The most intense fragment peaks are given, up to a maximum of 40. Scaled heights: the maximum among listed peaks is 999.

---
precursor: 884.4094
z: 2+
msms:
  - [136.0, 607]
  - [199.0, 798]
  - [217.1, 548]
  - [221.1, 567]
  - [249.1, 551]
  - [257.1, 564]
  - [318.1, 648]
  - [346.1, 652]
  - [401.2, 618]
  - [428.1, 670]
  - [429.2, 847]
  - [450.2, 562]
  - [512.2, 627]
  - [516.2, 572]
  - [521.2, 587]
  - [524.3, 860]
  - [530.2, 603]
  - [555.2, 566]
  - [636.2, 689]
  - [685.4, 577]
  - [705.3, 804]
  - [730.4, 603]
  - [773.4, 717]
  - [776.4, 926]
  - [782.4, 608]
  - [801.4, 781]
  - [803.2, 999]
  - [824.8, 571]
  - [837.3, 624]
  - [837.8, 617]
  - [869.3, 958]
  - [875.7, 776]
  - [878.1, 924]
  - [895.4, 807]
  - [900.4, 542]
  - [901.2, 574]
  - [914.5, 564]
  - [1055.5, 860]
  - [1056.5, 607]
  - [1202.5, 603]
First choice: ESFTTFWSEEYLTK
Confidence: 0.90
Elemental formula: C83H114N16O27 | Error: +0.2 ppm | Intensity explained: 29% | Cleavages seen: 6 of 13 | From protein: Uncharacterized protein (Tery_3980, Q10XL9) | Location: 140-153 | Organism: Trichodesmium erythraeum | Measured neutral mass: 1766.804 Da
What each peak is: Y immonium at 136.0, b2 at 217.1, b3-H2O at 346.1, y4 at 524.3, y12++ at 776.4, y6 at 782.4, y7 at 869.3, precursor-H2O++ at 875.7, y8 at 1055.5, y8 13C at 1056.5, y9 at 1202.5

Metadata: Organism of origin: Trichodesmium erythraeum IMS101. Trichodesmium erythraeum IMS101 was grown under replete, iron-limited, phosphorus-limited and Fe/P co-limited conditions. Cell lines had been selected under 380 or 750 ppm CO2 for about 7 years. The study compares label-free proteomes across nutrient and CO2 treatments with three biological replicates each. The sample: strain: IMS101. Proteins were subjected to digestion with trypsin. Which instrument? Orbitrap Fusion. MS2 resolution: low (0.5 m/z tolerance).